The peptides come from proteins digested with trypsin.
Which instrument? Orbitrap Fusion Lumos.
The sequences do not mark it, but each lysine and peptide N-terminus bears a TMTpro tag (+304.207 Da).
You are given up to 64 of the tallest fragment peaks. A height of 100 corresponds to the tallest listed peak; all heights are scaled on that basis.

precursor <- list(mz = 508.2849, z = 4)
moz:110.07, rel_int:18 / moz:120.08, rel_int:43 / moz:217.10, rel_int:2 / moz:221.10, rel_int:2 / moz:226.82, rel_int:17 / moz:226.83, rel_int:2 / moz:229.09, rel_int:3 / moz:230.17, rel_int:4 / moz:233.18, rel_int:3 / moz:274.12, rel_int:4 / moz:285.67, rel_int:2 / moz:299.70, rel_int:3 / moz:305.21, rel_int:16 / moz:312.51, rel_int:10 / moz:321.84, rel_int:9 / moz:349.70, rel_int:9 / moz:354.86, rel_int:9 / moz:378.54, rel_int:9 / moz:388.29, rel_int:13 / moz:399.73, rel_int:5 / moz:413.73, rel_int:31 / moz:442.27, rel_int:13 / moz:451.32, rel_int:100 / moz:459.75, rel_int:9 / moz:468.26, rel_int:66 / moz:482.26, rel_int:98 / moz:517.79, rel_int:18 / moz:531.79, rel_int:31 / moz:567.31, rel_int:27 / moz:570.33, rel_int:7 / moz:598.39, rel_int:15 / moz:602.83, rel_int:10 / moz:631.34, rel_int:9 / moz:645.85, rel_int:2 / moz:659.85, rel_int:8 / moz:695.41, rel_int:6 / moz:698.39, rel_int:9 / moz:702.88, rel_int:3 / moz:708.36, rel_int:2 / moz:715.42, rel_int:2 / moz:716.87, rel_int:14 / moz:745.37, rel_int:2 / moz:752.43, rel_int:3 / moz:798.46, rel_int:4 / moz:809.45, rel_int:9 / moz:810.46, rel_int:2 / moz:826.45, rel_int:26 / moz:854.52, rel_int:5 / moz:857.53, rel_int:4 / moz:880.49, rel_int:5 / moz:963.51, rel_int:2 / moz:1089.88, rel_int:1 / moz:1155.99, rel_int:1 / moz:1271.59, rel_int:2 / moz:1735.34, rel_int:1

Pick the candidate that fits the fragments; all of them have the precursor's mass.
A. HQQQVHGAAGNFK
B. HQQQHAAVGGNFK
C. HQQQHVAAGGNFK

Best fit: C
b and y ions that find a matching peak: 15 for A, 17 for B and 21 for C.

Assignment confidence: 99%
Fragment annotation: 451.32 = y1+ | 598.39 = y2+ | 299.70 = y2++ | 442.27 = b1+ | 570.33 = b2+ | 285.67 = b2++ | 698.39 = b3+ | 349.70 = b3++ | 826.45 = b4+ | 413.73 = b4++ | 963.51 = b5+ | 482.26 = b5++ | 321.84 = b5+++ | 531.79 = b6++ | 354.86 = b6+++ | 567.31 = b7++ | 378.54 = b7+++ | 602.83 = b8++ | 631.34 = b9++ | 659.85 = b10++ | 716.87 = b11++ | 695.41 = y3-NH3+ | 752.43 = y4-NH3+ | 809.45 = y5-NH3+ | 880.49 = y6-NH3+ | 708.36 = b11-NH3++ | 798.46 = a4+ | 229.09 = int(GGN) | 110.07 = H immonium | 120.08 = F immonium | 305.21 = cleaved tag